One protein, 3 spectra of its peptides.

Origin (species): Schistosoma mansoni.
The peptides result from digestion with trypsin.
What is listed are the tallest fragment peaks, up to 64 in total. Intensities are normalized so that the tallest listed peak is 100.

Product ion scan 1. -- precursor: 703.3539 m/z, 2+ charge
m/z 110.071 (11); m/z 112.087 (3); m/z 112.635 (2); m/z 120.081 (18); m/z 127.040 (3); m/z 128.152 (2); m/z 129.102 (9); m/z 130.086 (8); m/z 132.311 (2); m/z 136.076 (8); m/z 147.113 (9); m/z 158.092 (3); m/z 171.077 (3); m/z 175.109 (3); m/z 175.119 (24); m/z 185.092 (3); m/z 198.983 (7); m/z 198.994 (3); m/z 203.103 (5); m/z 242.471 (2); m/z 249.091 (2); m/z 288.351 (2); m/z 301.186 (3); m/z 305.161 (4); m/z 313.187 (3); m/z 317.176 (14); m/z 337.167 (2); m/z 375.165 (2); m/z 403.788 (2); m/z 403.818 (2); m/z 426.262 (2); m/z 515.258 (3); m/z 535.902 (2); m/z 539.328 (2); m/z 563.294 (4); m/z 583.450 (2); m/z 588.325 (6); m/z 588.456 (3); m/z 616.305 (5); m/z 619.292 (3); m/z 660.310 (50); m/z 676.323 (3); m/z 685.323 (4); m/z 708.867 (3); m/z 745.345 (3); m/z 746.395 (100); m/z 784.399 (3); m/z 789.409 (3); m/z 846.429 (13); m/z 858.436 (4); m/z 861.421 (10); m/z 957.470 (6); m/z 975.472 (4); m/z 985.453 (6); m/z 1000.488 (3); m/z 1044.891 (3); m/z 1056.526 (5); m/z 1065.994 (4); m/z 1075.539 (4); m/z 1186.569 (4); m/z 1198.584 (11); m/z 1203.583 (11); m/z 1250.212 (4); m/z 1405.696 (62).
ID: TTWRDPNNVFR
Reliability: 99%
Other possibilities: n/a
Identified fragments:
112.087	imm R-NH3
120.081	imm F
158.092	y(1)-NH3+
175.109	a(2)+
175.119	y(1)+
185.092	b(2)-H2O+
203.103	b(2)+
305.161	y(2)-NH3+
660.310	b(5)+
746.395	y(6)+
861.421	y(7)+
985.453	b(8)+
1000.488	y(8)-NH3+
1186.569	y(9)-NH3+
1405.696	p+

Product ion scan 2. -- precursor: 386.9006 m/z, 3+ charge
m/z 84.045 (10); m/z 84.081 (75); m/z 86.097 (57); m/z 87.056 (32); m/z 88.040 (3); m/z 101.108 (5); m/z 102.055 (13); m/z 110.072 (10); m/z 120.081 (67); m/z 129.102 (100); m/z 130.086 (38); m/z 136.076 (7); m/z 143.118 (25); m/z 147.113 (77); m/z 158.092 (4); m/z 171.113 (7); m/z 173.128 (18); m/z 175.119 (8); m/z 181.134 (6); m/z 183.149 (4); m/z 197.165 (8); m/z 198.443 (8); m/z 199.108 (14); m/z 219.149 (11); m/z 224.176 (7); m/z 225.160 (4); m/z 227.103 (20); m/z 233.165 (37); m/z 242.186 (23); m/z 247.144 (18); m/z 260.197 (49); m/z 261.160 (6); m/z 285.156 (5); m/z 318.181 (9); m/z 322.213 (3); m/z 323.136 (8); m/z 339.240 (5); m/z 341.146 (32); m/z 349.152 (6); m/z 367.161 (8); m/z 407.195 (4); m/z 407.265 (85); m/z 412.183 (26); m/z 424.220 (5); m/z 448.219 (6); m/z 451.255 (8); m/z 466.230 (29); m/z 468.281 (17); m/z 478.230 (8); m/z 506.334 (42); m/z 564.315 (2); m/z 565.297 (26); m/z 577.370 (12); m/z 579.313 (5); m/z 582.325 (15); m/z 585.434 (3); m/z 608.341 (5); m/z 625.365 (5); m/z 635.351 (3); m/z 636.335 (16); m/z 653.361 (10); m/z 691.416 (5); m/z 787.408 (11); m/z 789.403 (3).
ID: KLPENAVFLK
Reliability: 99%
Other possibilities: n/a
Identified fragments:
84.045	imm E-H2O
84.081	imm K-NH3
86.097	imm L/I
87.056	imm N
101.108	a(1)+
102.055	imm E
120.081	imm F
129.102	y(1)-H2O+
130.086	y(1)-NH3+
143.118	int AV-CO
147.113	y(1)+
171.113	int AV
199.108	int PE-CO
219.149	int VF-CO
224.176	b(2)-H2O+
225.160	b(2)-NH3+
227.103	int PE
233.165	int FL-CO
242.186	b(2)+
247.144	int VF
260.197	y(2)+
261.160	int FL
285.156	int NAV
318.181	b(6)-H2O++
322.213	b(3)-NH3+
323.136	int PEN-H2O
339.240	b(3)+
341.146	int PEN
407.265	y(3)+
412.183	int PENA
451.255	b(4)-NH3+
468.281	b(4)+
506.334	y(4)+
564.315	b(5)-H2O+
565.297	b(5)-NH3+
577.370	y(5)+
582.325	b(5)+
625.365	a(6)+
635.351	b(6)-H2O+
636.335	b(6)-NH3+
653.361	b(6)+
691.416	y(6)+

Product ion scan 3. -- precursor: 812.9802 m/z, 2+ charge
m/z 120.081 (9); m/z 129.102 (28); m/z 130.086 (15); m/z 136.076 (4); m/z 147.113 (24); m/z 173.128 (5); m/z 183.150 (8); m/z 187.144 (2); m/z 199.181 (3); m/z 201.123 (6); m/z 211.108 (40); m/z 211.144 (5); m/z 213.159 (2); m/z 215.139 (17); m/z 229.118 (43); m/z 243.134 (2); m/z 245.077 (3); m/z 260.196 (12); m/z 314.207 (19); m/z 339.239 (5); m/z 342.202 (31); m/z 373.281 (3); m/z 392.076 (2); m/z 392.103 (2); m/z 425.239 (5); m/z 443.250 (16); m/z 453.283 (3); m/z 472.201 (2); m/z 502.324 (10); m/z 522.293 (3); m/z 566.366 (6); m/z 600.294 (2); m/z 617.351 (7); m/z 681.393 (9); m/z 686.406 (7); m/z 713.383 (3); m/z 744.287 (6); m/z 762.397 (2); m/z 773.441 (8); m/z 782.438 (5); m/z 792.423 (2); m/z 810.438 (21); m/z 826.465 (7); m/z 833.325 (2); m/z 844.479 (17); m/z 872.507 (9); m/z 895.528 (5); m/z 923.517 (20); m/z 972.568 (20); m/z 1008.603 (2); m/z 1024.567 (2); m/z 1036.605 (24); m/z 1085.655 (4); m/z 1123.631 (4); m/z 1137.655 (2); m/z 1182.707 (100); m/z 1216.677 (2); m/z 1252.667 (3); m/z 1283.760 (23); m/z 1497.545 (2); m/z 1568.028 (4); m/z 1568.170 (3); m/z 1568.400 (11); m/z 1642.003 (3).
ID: [Acetyl]-SVLTPIKNIDELLK
Reliability: 99%
Other possibilities: n/a
Identified fragments:
129.102	y(1)-H2O+
130.086	y(1)-NH3+
147.113	y(1)+
183.150	int PI-CO
187.144	int LT-CO
201.123	a(2)+
211.108	b(2)-H2O+
211.144	int PI
213.159	int VL
215.139	int LT
229.118	b(2)+
243.134	int EL
245.077	int DE
260.196	y(2)+
314.207	a(3)+
339.239	int PIK
342.202	b(3)+
373.281	y(3)+
425.239	b(4)-H2O+
443.250	b(4)+
453.283	int PIKN
472.201	int NIDE
502.324	y(4)+
522.293	b(5)-H2O+
566.366	int PIKNI
617.351	y(5)+
681.393	int PIKNID
826.465	y(7)-H2O+
844.479	y(7)+
895.528	b(8)+
972.568	y(8)+
1008.603	b(9)+
1085.655	y(9)+
1123.631	b(10)+
1182.707	y(10)+
1252.667	b(11)+
1283.760	y(11)+

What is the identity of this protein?
Thioredoxin domain-containing protein 17 (c5482_g1_i1, A0A146MGD6).

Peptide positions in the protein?
SVLTPIKNIDELLK (2-15), KLPENAVFLK (57-66), TTWRDPNNVFR (73-83).

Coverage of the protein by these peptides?
35 of 122 residues, which is 29%.